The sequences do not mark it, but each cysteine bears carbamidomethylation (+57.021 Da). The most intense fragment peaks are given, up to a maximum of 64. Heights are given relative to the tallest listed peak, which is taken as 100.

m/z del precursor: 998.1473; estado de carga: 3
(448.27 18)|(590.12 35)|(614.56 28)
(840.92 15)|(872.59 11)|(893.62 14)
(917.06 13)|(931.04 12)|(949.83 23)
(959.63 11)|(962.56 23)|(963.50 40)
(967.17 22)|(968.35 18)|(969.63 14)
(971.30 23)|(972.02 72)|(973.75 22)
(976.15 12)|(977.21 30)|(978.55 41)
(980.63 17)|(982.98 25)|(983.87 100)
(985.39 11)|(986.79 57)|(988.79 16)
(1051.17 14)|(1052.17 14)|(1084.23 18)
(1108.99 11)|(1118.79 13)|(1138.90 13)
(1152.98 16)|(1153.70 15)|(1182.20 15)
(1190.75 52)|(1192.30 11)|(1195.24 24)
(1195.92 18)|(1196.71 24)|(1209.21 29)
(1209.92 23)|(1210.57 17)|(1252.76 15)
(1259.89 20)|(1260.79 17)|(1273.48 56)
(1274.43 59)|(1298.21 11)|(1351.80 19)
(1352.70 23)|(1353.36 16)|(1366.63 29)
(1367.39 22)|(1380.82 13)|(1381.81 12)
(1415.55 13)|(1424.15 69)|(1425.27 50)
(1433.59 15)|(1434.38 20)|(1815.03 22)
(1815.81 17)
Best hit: none found

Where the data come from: The sample under study is from Mus musculus. The sample: strain: 4T1; material: extracellular vesicles; treatment: paclitaxel; time: 72 h; medium: EV-depleted medium with 5% FBS. Instrument used: LTQ Orbitrap Elite. Fragment masses are of low resolution, good to about 0.5 m/z.